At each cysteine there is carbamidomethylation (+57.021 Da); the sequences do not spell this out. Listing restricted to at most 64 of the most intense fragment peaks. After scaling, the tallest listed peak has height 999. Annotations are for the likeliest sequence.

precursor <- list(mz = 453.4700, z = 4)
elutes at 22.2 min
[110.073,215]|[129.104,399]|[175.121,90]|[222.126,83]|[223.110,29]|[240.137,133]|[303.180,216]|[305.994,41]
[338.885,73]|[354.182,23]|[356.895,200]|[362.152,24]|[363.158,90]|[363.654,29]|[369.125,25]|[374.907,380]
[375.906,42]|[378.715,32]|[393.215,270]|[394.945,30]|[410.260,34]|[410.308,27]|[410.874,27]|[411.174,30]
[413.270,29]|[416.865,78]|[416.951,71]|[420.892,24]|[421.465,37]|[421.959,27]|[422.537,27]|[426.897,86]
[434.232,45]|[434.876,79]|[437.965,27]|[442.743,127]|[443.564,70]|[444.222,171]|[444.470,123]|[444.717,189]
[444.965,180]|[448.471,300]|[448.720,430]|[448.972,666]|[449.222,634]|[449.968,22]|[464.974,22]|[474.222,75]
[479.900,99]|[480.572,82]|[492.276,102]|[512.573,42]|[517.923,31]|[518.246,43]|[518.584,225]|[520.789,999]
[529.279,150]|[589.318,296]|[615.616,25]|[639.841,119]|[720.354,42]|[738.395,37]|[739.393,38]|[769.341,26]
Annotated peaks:
175.12: y1 +R
303.18: y2 +Q
529.28: y4 +PE
378.72: y6(2+) +AR
442.74: y7(2+) +Q
492.28: y8(2+) +V
520.79: y9(2+) +G
589.32: y10(2+) +H
393.22: y10(3+)
639.84: y11(2+) +T
426.90: y11(3+)
518.58: y13(3+) +N[Deamidated]C
739.39: y6-17
434.23: y7-17(2+)
240.14: b2-18
448.97: precursor-18(4+)
449.22: precursor-17(4+)
110.07: Imm-H
Rank 1: EKN[Deamidated]CTHGVQARPEQR (confidence 0.50) / EKNCTHGVQARPEQR at M+1 (confidence 0.40)
Organism: Homo sapiens
Precursor neutral mass: 1809.851 Da

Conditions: Organism: Homo sapiens. For digestion, trypsin was used. Ion dissociation was performed by HCD.